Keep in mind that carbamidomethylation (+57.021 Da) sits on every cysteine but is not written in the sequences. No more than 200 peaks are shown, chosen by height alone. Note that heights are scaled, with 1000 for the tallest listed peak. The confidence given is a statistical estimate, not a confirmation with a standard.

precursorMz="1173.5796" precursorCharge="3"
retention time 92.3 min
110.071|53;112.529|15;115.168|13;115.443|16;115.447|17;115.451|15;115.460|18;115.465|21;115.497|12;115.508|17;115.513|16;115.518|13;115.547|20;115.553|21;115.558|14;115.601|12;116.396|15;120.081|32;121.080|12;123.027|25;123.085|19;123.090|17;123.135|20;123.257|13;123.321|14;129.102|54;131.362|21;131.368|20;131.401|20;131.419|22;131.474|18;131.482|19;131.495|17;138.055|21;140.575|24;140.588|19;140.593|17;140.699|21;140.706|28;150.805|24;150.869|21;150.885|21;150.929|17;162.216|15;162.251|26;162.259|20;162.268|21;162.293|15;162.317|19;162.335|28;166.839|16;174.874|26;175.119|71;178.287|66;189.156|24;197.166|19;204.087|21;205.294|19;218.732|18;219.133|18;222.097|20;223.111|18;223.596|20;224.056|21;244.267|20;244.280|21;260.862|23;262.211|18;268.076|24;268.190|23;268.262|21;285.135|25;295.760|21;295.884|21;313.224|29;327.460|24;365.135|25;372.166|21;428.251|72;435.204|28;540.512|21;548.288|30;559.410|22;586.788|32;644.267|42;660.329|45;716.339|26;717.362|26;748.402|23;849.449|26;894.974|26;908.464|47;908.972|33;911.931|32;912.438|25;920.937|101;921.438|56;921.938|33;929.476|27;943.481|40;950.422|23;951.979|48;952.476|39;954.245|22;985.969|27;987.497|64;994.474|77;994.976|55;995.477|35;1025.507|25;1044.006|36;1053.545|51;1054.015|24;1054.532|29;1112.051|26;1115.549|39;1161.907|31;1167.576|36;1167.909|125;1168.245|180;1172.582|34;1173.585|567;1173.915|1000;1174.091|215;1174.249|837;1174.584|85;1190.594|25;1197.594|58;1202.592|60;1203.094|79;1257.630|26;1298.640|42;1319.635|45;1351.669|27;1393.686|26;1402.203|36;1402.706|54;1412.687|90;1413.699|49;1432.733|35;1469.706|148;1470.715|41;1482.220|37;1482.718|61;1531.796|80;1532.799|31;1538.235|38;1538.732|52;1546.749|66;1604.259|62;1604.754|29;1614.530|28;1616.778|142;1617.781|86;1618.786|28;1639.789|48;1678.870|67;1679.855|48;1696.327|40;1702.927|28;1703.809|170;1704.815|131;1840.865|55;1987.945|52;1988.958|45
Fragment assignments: y1 +R = 175.119, y3 +ME = 435.204, y4 +L = 548.288, y6 +SL = 748.402, y7 +T = 849.449, y9 +GF = 1053.545, y11 +GS = 1197.594, y12 +T = 1298.640, y14 +GG = 1412.687, y15 +G = 1469.706, y16 +F = 1616.778, y17 +S = 1703.809, y18 +H = 1840.865, y18²⁺ = 920.937, y19 +F = 1987.945, y19²⁺ = 994.474, y20²⁺ +V = 1044.006, y23²⁺ +GFL = 1202.592, y26²⁺ +GLQ = 1351.669, y27²⁺ +T = 1402.203, y28²⁺ +C = 1482.220, b3 +KLA = 313.224, b4 +D = 428.251, b6 +QC = 716.339, b9 +TGL = 987.497, b10 +Q = 1115.549, b11²⁺ +G = 586.788, b12 +F = 1319.635, b12²⁺ = 660.329, b13 +L = 1432.733, b14 +V = 1531.796, b15 +F = 1678.870, b16²⁺ +H = 908.464, b17²⁺ +S = 951.979, b18²⁺ +F = 1025.507, b19²⁺ +G = 1054.015, y18-H2O²⁺ = 911.931, y19-NH3²⁺ = 985.969, y24-H2O²⁺ = 1257.630, y27-NH3²⁺ = 1393.686, b17-NH3²⁺ = 943.481, parent-H2O³⁺ = 1167.576, parent-NH3³⁺ = 1167.909, parent³⁺ = 1173.585, int FH = 285.135, int FHS = 372.166, imm. H = 110.071, imm. F = 120.081, b16²⁺ isotope = 908.972, y18-H2O²⁺ isotope = 912.438, y18²⁺ isotope = 921.438, y18²⁺ 2nd isotope = 921.938, b17²⁺ isotope = 952.476, y19²⁺ isotope = 994.976, y19²⁺ 2nd isotope = 995.477, parent-NH3³⁺ isotope = 1168.245, parent³⁺ isotope = 1173.915, parent³⁺ 2nd isotope = 1174.249, parent³⁺ 3rd isotope = 1174.584, y23²⁺ isotope = 1203.094, y27²⁺ isotope = 1402.706, y14 isotope = 1413.699, y15 isotope = 1470.715, y28²⁺ isotope = 1482.718, b14 isotope = 1532.799, y16 isotope = 1617.781, y16 2nd isotope = 1618.786, y17 isotope = 1704.815, y19 isotope = 1988.958
First choice: KLADQCTGLQGFLVFHSFGGGTGSGFTSLLMER, 99%
Intensity explained: 71%
Backbone bonds with an ion: 24 of 32
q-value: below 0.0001

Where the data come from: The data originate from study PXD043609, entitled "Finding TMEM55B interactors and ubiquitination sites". This one is from Homo sapiens. Conditions of this sample: strain: U2OS; material: cells; genotype: overexpression of TMEM55B-GFP; extract: GFP immunoprecipitation, gel bands. Digestion of the proteins employed trypsin. Instrument and fragmentation method: Orbitrap Fusion Lumos, HCD.